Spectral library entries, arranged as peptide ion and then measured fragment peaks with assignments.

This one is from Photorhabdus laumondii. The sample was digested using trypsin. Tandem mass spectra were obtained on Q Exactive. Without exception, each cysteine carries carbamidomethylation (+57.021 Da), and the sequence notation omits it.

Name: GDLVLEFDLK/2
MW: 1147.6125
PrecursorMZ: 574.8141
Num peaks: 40
84.082 3 imm K-NH3
86.097 100 imm L/I
120.081 3 imm F
127.050 4
129.103 5 y1-H2O
130.087 3 y1-NH3
145.061 3 a2
147.113 9 y1
173.056 7 b2
185.165 16 int LV-CO
201.123 3 int DL-CO
213.160 8 int LV
229.118 3 int DL
233.129 4
240.134 7
242.187 3 y2-H2O
243.134 7 int LE
258.145 8 a3
260.197 20 y2
261.124 3
286.140 55 b3
304.162 4
339.203 12
342.202 2 int VLE
357.214 7 y3-H2O
374.135 3 int EFD-H2O
375.224 8 y3
385.208 8 b4
392.145 5 int EFD
505.228 10 int LEFD
522.293 16 y4
590.320 3
604.302 3
607.251 2
618.317 4
633.323 3 y5-H2O
651.335 21 y5
764.419 69 y6
863.487 26 y7
976.579 4 y8
P(correct): 99%

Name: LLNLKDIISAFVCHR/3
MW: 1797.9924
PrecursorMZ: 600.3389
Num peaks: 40
129.103 13
131.082 6
175.119 24 y1
199.181 50 a2
200.139 9 int LN-CO
201.124 7 int IS
219.149 7
227.176 23 b2
228.135 10 int LN
286.142 11 y4²⁺
288.203 18
312.178 12 y2
341.219 21 b3
359.677 24 y5²⁺
391.761 8
395.195 9 y6²⁺
438.711 13 y7²⁺
470.302 6 int LKDI
471.255 9 int NLKD
472.209 54 y3
539.761 6
556.348 6
571.278 65 y4
584.340 10
669.437 6 a6
673.357 15 y11²⁺
697.426 28 b6
718.346 63 y5
755.860 7
782.512 8 a7
786.920 14 y13²⁺
789.385 37 y6
810.509 46 b7
876.415 100 y7
897.539 6
923.597 6 b8
989.500 19 y8
1081.660 8 b10
1102.586 7 y9
1217.615 14 y10
P(correct): 99%